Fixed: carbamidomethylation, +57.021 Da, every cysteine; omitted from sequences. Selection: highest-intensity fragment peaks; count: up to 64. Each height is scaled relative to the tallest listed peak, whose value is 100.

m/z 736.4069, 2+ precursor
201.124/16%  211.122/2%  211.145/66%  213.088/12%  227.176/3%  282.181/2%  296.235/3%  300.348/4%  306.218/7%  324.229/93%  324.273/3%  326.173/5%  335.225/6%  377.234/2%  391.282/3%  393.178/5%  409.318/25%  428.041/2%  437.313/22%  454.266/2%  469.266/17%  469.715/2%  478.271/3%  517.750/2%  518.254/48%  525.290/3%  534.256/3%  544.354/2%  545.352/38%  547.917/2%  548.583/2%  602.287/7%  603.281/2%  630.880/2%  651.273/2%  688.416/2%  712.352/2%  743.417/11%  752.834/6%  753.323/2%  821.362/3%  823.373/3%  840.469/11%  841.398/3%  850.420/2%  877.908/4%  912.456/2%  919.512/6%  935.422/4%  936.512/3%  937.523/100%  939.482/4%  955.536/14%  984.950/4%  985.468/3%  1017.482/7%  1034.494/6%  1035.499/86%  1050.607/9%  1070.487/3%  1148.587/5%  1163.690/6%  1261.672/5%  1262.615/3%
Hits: {"LPLLPPES[Phospho]PGPLR[Label:13C(6)]": "99%"}
Mods: phosphorylation on S8 and a heavy SILAC label on R13
Error: +3.4 ppm
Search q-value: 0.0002
Protein match: Protein scribble homolog (SCRIB, Q14160)
Neutral mass: 1470.799 Da
Annotated peaks: 937.523 y9-H3PO4, 324.229 b3, 1035.499 y9, 211.145 b2, 518.254 y9++, 545.352 y5, 409.318 a4, 437.313 b4, 469.266 y9-H3PO4++, 743.417 y7-H3PO4, 840.469 y8-H3PO4, 1050.607 y10-H3PO4, 1017.482 y9-H2O, 306.218 b3-H2O, 1163.690 y11-H3PO4, 1261.672 y11, 1148.587 y10, 227.176 internal LL, 841.398 y7, 296.235 a3, 630.880 y12-H3PO4++, 712.352 y6

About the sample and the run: Sample source (organism): Homo sapiens. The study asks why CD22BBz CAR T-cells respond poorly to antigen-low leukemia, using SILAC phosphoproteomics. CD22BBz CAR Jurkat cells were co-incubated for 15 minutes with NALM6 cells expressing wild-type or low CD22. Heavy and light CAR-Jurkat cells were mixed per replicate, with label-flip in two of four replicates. Conditions of this sample: strain: Jurkat (CD22BBz CAR clone) co-incubated with NALM6; material: cells; time: 15 min co-incubation; extract: phosphopeptides (TiO2 and Fe-NTA enrichment); fraction: high pH fraction 11. Proteolysis: trypsin. The instrument in this experiment was Q Exactive HF-X; ions were fragmented by HCD.